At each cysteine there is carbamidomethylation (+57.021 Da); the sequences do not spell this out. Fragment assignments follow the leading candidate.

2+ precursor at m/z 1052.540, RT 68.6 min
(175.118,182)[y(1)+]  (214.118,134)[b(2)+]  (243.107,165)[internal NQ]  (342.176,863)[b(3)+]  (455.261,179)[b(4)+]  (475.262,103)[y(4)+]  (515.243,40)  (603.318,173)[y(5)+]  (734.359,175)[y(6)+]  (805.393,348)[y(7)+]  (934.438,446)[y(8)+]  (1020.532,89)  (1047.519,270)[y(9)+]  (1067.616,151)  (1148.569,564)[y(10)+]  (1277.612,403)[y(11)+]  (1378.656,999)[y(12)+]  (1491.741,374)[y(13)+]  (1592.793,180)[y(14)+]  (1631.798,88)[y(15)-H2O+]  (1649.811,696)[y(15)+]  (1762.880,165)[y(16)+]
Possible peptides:
#1 VNQIGTLTETLEAMQTAQR [99%]
Molecular formula: C87H150N26O32S; Backbone bonds with an ion: 15 of 18; Neutral mass: 2103.065 Da; Residues the ladder does not order: V1-N2, T16-Q18

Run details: Protease for the digest: trypsin. MS used: Q Exactive HF.